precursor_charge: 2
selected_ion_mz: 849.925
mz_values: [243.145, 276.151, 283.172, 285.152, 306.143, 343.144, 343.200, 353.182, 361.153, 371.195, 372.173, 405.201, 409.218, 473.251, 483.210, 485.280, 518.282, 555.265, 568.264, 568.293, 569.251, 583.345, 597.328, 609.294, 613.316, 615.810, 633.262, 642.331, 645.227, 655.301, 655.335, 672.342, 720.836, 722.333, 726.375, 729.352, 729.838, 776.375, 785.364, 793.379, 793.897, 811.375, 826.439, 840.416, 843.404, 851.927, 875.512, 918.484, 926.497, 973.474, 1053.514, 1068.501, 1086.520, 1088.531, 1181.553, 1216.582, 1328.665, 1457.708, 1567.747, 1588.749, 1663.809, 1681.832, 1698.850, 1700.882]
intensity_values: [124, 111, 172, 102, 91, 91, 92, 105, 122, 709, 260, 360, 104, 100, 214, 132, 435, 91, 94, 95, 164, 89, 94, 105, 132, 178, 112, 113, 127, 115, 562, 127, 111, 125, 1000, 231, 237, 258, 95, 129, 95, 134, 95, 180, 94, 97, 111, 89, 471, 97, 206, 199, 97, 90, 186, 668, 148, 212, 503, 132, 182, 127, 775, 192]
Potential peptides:
#1 IQELEC(cam)TVAHLEEK (confidence 0.99)
Formula: C72H119N19O26S
Calculated mass: 1697.8294 Da
Fragment matches: 276.151 [y2] | 405.201 [y3] | 518.282 [y4] | 655.335 [y5] | 726.375 [y6] | 926.497 [y8] | 1086.520 [y9] | 1328.665 [y11] | 1457.708 [y12] | 729.352 [y12^2+] | 793.379 [y13^2+] | 371.195 [b3] | 613.316 [b5] | 973.474 [b8] | 1181.553 [b10] | 1068.501 [y9-18] | 720.836 [y12-17^2+] | 1567.747 [y13-18] | 353.182 [b3-18] | 343.200 [a3] | 343.144 [C(cam)TV-18 internal] | 361.153 [C(cam)TV internal] | 409.218 [TVAH internal]

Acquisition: Species: Mus musculus. Recorded for this sample: material: sperm from caudal epididymis; time: 8 weeks old; multiplexed genotypes: Tmem232 knockout and wild type. Digestion protease: trypsin. Measurements were performed with timsTOF Pro as the instrument. Fragment peaks have been charge-reduced to 1+ wherever their charge could be determined.